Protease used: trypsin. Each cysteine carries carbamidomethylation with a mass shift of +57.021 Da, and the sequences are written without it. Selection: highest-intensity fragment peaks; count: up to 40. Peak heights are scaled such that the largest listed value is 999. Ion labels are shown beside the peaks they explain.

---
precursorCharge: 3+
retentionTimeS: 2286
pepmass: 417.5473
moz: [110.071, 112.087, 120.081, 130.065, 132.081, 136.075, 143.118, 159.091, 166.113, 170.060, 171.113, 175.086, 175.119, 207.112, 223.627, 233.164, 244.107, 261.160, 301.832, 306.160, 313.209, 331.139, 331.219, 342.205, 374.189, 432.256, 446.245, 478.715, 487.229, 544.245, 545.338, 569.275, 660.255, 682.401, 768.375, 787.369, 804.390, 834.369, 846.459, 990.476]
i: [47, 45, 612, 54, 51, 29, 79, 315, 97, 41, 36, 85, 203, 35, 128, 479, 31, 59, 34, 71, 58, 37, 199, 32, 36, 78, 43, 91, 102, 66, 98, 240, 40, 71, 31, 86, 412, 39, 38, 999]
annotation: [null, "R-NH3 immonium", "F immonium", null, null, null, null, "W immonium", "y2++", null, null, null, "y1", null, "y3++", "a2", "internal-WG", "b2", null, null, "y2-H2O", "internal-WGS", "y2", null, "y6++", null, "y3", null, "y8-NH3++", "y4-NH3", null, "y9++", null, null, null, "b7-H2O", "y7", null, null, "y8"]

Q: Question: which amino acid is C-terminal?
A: Arginine, R.

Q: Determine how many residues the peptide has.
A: It has 10 residues.

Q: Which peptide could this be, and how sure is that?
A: LFWGSVDDRR [99%]

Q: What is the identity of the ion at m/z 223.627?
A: The ion observed at m/z 223.627 is y3++. It represents the last 3 residues (DRR), charge 2+.